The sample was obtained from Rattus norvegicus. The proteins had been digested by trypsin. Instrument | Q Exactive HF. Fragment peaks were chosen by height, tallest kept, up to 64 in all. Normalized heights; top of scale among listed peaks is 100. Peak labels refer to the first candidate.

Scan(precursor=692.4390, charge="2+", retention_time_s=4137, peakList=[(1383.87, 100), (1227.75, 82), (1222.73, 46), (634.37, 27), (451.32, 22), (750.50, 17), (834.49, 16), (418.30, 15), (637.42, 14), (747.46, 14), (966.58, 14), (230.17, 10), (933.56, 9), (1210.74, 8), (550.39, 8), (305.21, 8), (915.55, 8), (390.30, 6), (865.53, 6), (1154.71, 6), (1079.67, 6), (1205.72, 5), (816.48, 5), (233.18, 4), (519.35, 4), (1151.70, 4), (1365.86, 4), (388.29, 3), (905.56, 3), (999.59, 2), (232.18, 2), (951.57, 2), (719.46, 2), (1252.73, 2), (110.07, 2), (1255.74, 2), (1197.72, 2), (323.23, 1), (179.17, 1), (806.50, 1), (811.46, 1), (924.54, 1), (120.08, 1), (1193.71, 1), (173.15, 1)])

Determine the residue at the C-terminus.
That is lysine (K).

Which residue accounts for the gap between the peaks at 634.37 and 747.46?
Observed 113.09, residue mass 113.08, matched to leucine or isoleucine (L/I).

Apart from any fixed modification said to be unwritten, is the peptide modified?
Yes, the following: a TMTpro tag on the N-terminus and a TMTpro tag on K7.

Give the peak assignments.
y1 +K(tmtpro) 451.32 | y2 +V 550.39 | y3 +S 637.42 | y4 +L 750.50 | y5 +D 865.53 | y6 +T 966.58 | b1 +(tmtpro)-L 418.30 | b2 +T 519.35 | b3 +D 634.37 | b4 +L 747.46 | b5 +S 834.49 | b6 +V 933.56 | b5-H2O 816.48 | b6-H2O 915.55 | a1 390.30 | a4 719.46 | a5 806.50 | a6 905.56 | parent 1383.87 | cleaved tag 305.21

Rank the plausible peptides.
{"(tmtpro)-LTDLSVK(tmtpro)": 0.99}